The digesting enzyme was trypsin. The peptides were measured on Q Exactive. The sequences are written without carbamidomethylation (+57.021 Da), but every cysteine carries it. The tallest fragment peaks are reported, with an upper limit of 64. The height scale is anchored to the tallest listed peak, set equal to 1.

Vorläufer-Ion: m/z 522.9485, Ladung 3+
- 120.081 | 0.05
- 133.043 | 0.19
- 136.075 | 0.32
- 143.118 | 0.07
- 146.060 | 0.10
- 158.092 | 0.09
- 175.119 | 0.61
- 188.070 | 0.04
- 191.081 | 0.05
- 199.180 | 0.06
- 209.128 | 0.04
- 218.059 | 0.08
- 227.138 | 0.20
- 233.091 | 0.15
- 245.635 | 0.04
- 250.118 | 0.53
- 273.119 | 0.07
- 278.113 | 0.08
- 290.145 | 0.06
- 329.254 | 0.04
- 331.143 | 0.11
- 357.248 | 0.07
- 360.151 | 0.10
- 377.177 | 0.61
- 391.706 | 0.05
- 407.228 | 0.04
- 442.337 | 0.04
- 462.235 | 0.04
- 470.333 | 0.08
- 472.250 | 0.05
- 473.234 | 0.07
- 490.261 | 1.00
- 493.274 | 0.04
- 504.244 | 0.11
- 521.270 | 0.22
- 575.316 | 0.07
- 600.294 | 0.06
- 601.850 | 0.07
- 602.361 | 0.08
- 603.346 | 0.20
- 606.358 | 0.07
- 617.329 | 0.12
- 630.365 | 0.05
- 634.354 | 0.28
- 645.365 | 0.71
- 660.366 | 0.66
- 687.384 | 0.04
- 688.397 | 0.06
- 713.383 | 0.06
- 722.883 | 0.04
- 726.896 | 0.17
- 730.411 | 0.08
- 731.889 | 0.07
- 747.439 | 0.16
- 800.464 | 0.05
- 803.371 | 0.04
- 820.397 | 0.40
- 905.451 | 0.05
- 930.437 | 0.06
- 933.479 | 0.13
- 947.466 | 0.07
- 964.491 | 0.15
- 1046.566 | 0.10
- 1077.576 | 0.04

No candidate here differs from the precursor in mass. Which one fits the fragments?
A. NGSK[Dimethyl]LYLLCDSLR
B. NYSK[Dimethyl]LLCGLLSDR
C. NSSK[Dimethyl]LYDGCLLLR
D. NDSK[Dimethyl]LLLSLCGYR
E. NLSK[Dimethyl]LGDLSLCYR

Option B. How many b and y ions match? 5 for A, 19 for B, 2 for C, 3 for D and 2 for E.

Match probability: 0.90
Fragment matches:
| m/z | ion |
|---|---|
| 133.043 | imm C(cam) |
| 136.075 | imm Y |
| 158.092 | y1-NH3 |
| 175.119 | y1 |
| 218.059 | int(CG) |
| 245.635 | y4++ |
| 250.118 | a2 |
| 273.119 | y2-NH3 |
| 278.113 | b2 |
| 290.145 | y2 |
| 331.143 | int(LCG) |
| 357.248 | int(SK[Dimethyl]L) |
| 360.151 | y3-NH3 |
| 377.177 | y3 |
| 407.228 | int(YSK[Dimethyl]) |
| 470.333 | int(SK[Dimethyl]LL) |
| 472.250 | y4-H2O |
| 473.234 | y4-NH3 |
| 490.261 | y4 |
| 493.274 | a4 |
| 504.244 | b4-NH3 |
| 521.270 | b4 |
| 601.850 | y10++ |
| 603.346 | y5 |
| 606.358 | a5 |
| 617.329 | b5-NH3 |
| 634.354 | b5 |
| 645.365 | y11++ |
| 660.366 | y6 |
| 726.896 | y12++ |
| 730.411 | b6-NH3 |
| 747.439 | b6 |
| 803.371 | y7-NH3 |
| 820.397 | y7 |
| 933.479 | y8 |
| 947.466 | b8-NH3 |
| 964.491 | b8 |
| 1046.566 | y9 |
| 1077.576 | b9 |